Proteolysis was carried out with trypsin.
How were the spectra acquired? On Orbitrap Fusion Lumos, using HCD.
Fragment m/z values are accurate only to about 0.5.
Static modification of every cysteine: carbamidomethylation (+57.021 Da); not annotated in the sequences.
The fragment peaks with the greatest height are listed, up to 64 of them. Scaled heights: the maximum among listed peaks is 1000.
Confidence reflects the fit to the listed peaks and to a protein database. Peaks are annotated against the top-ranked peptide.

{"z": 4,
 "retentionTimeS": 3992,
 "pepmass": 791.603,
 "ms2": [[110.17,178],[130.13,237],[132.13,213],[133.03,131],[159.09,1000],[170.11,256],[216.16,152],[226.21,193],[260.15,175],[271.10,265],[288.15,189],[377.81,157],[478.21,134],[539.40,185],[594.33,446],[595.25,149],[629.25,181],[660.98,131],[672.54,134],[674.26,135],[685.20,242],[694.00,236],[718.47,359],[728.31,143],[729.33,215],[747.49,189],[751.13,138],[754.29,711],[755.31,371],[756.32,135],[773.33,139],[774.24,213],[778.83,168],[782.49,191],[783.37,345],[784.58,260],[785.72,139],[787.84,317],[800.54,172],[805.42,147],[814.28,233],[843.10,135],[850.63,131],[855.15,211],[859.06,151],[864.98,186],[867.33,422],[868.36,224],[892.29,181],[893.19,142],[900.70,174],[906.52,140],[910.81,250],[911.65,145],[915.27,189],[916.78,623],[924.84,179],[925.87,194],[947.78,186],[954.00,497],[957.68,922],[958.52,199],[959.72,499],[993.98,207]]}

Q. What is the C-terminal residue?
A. Arginine [R].

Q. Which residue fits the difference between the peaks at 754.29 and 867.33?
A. Observed 113.04, residue mass 113.08, matched to leucine or isoleucine (L/I).

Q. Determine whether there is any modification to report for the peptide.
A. No modification to report.

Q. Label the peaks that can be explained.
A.
y5	594.33
y6	754.29
y6^2+	377.81
y7	867.33
y9^2+	539.40
y12^2+	694.00
y15^2+	859.06
y21^3+	787.84
y25^3+	916.78
y26^3+	959.72
b2	288.15
b17^2+	957.68
a2	260.15
H immonium	110.17
W immonium	159.09
y5 isotope	595.25
y6 isotope	755.31
y7 isotope	868.36

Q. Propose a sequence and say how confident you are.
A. WTEGQSNHGTGYESENHTAPILCGAQYR (99%)

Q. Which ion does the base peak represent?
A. The annotation at m/z 159.09 is W immonium, which stands for the immonium ion of tryptophan.

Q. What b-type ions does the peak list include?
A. b2 and b17.

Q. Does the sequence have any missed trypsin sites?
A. Zero.